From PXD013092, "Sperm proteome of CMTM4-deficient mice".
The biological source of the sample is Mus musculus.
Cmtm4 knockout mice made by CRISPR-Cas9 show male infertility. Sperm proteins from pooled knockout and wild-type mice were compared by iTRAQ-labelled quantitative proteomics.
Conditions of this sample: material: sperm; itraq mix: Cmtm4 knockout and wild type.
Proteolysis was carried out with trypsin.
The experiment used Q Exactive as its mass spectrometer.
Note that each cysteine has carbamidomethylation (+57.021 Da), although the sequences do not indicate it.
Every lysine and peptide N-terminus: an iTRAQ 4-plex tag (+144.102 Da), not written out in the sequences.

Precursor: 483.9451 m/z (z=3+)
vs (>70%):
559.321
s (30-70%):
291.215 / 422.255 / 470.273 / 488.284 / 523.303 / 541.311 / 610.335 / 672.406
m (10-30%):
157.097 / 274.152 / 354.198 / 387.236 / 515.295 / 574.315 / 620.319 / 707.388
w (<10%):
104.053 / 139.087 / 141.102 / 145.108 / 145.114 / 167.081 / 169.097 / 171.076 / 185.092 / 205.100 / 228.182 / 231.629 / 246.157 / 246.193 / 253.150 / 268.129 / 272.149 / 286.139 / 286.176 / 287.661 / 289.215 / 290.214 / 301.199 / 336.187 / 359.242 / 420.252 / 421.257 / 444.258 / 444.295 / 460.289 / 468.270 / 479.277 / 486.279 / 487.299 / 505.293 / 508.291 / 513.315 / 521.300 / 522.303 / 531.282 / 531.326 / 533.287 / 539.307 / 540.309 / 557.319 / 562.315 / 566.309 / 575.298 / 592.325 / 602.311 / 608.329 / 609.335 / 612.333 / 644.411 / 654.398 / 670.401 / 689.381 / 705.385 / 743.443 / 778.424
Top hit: EITALAPSTMK - 0.99
Calculated monoisotopic mass: 1448.8152 Da
Precursor mass error: -1.2 ppm
Share of listed intensity explained: 83%
Bond coverage: 10 of 10
Precursor neutral mass: 1448.813 Da
Order not fixed by the main ion series: none
Interpreted peaks: 104.053: imm. M; 141.102: internal AP-CO; 145.108: intact tag; 157.097: internal PS-CO; 167.081: internal PS-H2O; 169.097: internal AP; 185.092: internal PS; 246.157: a1; 253.150: y3-H2O²⁺; 268.129: internal PST-H2O; 274.152: b1; 286.139: internal PST; 286.176: internal ITA; 291.215: y1; 354.198: y5²⁺; 359.242: a2; 387.236: b2; 422.255: y2; 460.289: a3; 470.273: b3-H2O; 488.284: b3; 505.293: y3-H2O; 523.303: y3; 531.326: a4; 541.311: b4-H2O; 559.321: b4; 592.325: y4-H2O; 610.335: y4; 644.411: a5; 654.398: b5-H2O; 672.406: b5; 689.381: y5-H2O; 707.388: y5; 743.443: b6; 778.424: y6